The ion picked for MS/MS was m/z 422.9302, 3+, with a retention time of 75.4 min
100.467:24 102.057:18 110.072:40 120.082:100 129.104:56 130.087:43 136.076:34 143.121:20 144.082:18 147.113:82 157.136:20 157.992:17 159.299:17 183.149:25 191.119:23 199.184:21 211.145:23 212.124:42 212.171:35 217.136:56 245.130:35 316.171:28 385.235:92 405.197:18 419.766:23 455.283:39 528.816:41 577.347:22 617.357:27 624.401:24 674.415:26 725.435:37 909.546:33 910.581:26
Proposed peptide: LPFALTHLNLK
Match confidence: confident, 99%
Formula: C61H99N15O14
Theoretical neutral mass: 1265.7496 Da
Error: +15.1 ppm
Matched intensity: 63%
Backbone bonds with an ion: 6 of 10
Protein match: Protein scribble homolog (SCRIB, Q14160)
Protein positions: 373-383
Species: Homo sapiens
Specificity: one end was not made by the enzyme
Residues the ladder does not order: T6-L10
Fragment annotation:
100.467 24 ?
102.057 18 ?
110.072 40 H immonium
120.082 100 F immonium
129.104 56 y1-H2O
130.087 43 y1-NH3
136.076 34 ?
143.121 20 ?
144.082 18 ?
147.113 82 y1
157.136 20 ?
157.992 17 ?
159.299 17 ?
183.149 25 a2
191.119 23 ?
199.184 21 ?
211.145 23 b2
212.124 42 ?
212.171 35 ?
217.136 56 PF-CO internal
245.130 35 PF internal
316.171 28 ?
385.235 92 y10^3+
405.197 18 ?
419.766 23 y7^2+
455.283 39 y8^2+
528.816 41 y9^2+
577.347 22 y10^2+
617.357 27 ?
624.401 24 ?
674.415 26 ?
725.435 37 y6
909.546 33 y8
910.581 26 ?

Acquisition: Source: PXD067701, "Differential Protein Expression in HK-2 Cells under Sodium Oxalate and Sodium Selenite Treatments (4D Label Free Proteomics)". Taxon: Homo sapiens. Conditions of this sample: strain: HK-2; material: cells. The peptides result from digestion with trypsin. Acquisition: HCD on Q Exactive.